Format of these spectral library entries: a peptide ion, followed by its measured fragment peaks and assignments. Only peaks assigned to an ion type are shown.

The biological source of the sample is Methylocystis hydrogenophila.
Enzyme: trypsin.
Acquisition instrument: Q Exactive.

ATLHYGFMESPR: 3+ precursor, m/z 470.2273
  986.440 / 2614 (y8)
  823.373 / 1761 (y7)
  790.387 / 2915 (b7)
  772.371 / 538 (b7-H2O)
  762.391 / 1622 (a7)
  643.319 / 1969 (b6)
  619.287 / 4018 (y5)
  586.297 / 674 (b5)
  562.252 / 1511 (y9^2)
  488.246 / 9999 (y4)
  423.231 / 1321 (b4)
  414.213 / 629 (internal LHY)
  395.240 / 619 (a4)
  359.204 / 5976 (y3)
  352.198 / 954 (internal TLH)
  342.178 / 608 (y3-NH3)
  310.147 / 522 (y5^2)
  301.130 / 973 (internal HY)
  272.172 / 2287 (y2)
  261.090 / 601 (internal ME)
  255.145 / 1993 (y2-NH3)
  251.150 / 1986 (internal LH)
  223.155 / 567 (internal LH-CO)
  175.119 / 3281 (y1)
  173.092 / 812 (b2)
  145.097 / 1104 (a2)
  136.076 / 2079 (immonium Y)
  120.081 / 7768 (immonium F)
  110.072 / 4108 (immonium H)
  104.053 / 4140 (immonium M)
  102.055 / 1266 (immonium E)
Posterior probability: 99%

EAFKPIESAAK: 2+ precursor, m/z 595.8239
  1044.536 / 204 (b10)
  990.568 / 558 (y9)
  973.502 / 241 (b9)
  902.460 / 239 (b8)
  843.494 / 1227 (y8)
  797.421 / 100 (b7-H2O)
  715.398 / 9101 (y7)
  697.389 / 402 (y7-H2O)
  618.346 / 257 (y6)
  586.820 / 3205 (prec-H2O^2)
  569.293 / 474 (internal PIESAA)
  531.303 / 592 (y10^2)
  505.261 / 478 (y5)
  498.258 / 449 (internal PIESA)
  495.786 / 452 (y9^2)
  427.220 / 300 (internal PIES)
  422.249 / 713 (y8^2)
  376.219 / 834 (y4)
  358.204 / 325 (y7^2)
  348.160 / 370 (b3)
  340.187 / 382 (internal PIE)
  330.145 / 203 (b3-H2O)
  289.187 / 338 (y3)
  276.171 / 2607 (internal FK)
  218.150 / 1112 (y2)
  217.082 / 357 (internal ES)
  211.144 / 215 (internal PI)
  201.124 / 103 (y2-NH3)
  201.087 / 2510 (b2)
  200.140 / 252 (y2-H2O)
  183.149 / 241 (internal PI-CO)
  183.077 / 701 (b2-H2O)
  173.092 / 1105 (a2)
  147.113 / 1805 (y1)
  130.086 / 969 (y1-NH3)
  129.102 / 9999 (y1-H2O)
  120.081 / 2334 (immonium F)
  102.055 / 112 (a1)
  86.097 / 446 (immonium L/I)
  84.081 / 1961 (immonium K-NH3)
  84.045 / 115 (immonium E-H2O)
Posterior probability: 99%

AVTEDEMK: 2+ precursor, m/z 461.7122
  752.314 / 5375 (y6)
  651.266 / 757 (y5)
  522.223 / 1063 (y4)
  475.167 / 833 (internal TEDE)
  417.187 / 423 (y7-H2O^2)
  407.194 / 398 (y3)
  389.185 / 240 (y3-H2O)
  376.660 / 204 (y6^2)
  376.117 / 128 (internal DEM)
  374.120 / 225 (internal EDE)
  346.124 / 424 (internal TED)
  278.153 / 1380 (y2)
  245.077 / 354 (internal ED)
  231.098 / 482 (internal TE)
  213.088 / 128 (internal TE-H2O)
  203.102 / 405 (internal TE-CO)
  201.124 / 440 (internal VT)
  171.113 / 2954 (b2)
  147.113 / 1182 (y1)
  143.118 / 9999 (a2)
  130.087 / 520 (y1-NH3)
  129.102 / 3054 (y1-H2O)
  104.053 / 254 (immonium M)
  101.108 / 286 (immonium K)
  84.081 / 2422 (immonium K-NH3)
  84.045 / 291 (immonium E-H2O)
  74.061 / 597 (immonium T)
  72.082 / 5029 (immonium V)
Posterior probability: 99%

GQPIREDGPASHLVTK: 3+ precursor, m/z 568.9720
  909.520 / 492 (y9)
  853.412 / 290 (b8)
  796.399 / 406 (b7)
  760.415 / 9999 (y14^2)
  755.440 / 299 (y7)
  751.409 / 820 (y14-H2O^2)
  711.891 / 290 (y13^2)
  684.402 / 519 (y6)
  611.315 / 924 (internal PIRED)
  597.374 / 257 (y5)
  563.293 / 360 (prec-NH3^3)
  507.280 / 2846 (y14^3)
  460.315 / 352 (y4)
  455.264 / 402 (y9^2)
  426.752 / 359 (y8^2)
  347.229 / 667 (y3)
  299.190 / 277 (y5^2)
  248.160 / 819 (y2)
  201.123 / 264 (internal VT)
  186.087 / 2385 (b2)
  173.128 / 279 (internal VT-CO)
  169.061 / 2416 (b2-NH3)
  158.093 / 298 (a2)
  147.113 / 681 (y1)
  130.086 / 452 (y1-NH3)
  129.103 / 980 (y1-H2O)
Posterior probability: 99%